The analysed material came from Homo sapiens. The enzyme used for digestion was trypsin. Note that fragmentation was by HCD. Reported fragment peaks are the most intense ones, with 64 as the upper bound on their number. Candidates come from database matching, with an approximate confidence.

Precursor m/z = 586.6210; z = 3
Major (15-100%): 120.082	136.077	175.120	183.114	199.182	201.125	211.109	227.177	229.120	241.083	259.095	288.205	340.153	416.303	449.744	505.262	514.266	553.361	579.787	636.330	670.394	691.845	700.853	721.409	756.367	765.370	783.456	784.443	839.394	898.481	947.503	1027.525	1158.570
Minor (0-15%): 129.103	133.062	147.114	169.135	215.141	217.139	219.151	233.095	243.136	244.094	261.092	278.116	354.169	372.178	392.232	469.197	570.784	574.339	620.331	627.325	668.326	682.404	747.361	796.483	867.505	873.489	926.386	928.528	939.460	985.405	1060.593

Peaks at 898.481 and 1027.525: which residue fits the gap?
Observed 129.044, residue mass 129.043, matched to glutamate (E).

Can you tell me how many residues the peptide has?
Its length is 14 residues.

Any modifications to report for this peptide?
Yes, list deamidation on Q10.

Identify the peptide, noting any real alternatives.
EVEELMEDTQ(deam)HKLR
Assignment confidence: very high
Close rivals: none

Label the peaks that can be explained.
y1 = 175.120, y2 = 288.205, y3 = 416.303, y4 = 553.361, y5 = 682.404, y6 = 783.456, y6(2+) = 392.232, y7 = 898.481, y7(2+) = 449.744, y8 = 1027.525, y8(2+) = 514.266, y9 = 1158.570, y9(2+) = 579.787, y10(2+) = 636.330, y11(2+) = 700.853, y12(2+) = 765.370, b2 = 229.120, y8-18(2+) = 505.262, y9-18(2+) = 570.784, y10-18(2+) = 627.325, y11-18(2+) = 691.845, y12-18(2+) = 756.367, b2-18 = 211.109, b3-18 = 340.153, b4-18 = 469.197, a2 = 201.125, internal EL-28 = 215.141, internal ME-28 = 233.095, internal EE-18 = 241.083, internal EL = 243.136, internal EE = 259.095, internal ME = 261.092, internal EEL-18 = 354.169, internal EEL = 372.178

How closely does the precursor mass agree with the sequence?
The computed m/z is 586.6173; the error is therefore +6.3 ppm.